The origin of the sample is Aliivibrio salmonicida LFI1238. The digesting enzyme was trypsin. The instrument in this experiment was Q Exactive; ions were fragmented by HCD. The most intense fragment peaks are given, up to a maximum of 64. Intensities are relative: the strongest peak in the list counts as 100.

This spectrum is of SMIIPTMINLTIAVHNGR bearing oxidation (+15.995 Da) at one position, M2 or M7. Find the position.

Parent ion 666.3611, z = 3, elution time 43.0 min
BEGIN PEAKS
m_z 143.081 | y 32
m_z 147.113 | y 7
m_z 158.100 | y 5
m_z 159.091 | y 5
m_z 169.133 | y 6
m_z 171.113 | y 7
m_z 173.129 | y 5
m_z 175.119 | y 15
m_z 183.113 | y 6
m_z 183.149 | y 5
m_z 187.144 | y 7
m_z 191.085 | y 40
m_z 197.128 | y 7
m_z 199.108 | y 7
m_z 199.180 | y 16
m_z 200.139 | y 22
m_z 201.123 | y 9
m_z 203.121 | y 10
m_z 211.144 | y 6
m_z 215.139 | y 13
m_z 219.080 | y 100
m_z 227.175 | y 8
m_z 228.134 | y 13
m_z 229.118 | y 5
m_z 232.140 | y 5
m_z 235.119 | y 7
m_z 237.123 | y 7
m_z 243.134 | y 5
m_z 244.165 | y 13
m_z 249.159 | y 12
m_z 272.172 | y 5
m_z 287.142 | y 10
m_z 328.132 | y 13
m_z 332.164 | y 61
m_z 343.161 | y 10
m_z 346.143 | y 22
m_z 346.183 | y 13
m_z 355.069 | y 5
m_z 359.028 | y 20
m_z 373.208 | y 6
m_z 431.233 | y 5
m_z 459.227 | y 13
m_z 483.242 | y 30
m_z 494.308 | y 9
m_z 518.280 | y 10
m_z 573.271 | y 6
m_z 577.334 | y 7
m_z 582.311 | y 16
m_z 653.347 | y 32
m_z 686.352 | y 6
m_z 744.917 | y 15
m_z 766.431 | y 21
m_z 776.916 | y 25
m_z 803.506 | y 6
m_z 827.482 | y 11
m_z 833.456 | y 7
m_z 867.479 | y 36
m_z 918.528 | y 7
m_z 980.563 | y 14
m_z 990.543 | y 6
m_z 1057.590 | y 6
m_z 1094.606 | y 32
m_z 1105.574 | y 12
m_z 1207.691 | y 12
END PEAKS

The site is M7: SMIIPTM(+15.99)INLTIAVHNGR. For b2 at 219.080, b3 at 332.164 and y14 2+ at 776.916, M7 gives a match and placement on M2 gives none.

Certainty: near certain, 99%
Ions assigned:
171.113 → AV internal
175.119 → y1
183.149 → IP-CO internal
187.144 → LT-CO internal
191.085 → a2
197.128 → LT-H2O internal
199.108 → PT internal
199.180 → II-CO internal
200.139 → IN-CO internal
211.144 → IP internal
215.139 → LT internal
219.080 → b2
227.175 → II internal
228.134 → IN internal
232.140 → y2
328.132 → PTM(+15.99)-H2O internal
332.164 → b3
346.143 → PTM(+15.99) internal
346.183 → y3
459.227 → IPTM(+15.99) internal
483.242 → y4
573.271 → PTM(+15.99)IN internal
582.311 → y5
653.347 → y6
686.352 → PTM(+15.99)INL internal
744.917 → y14-CH4SO 2+
766.431 → y7
776.916 → y14 2+
833.456 → y15 2+
867.479 → y8
980.563 → y9
1094.606 → y10
1207.691 → y11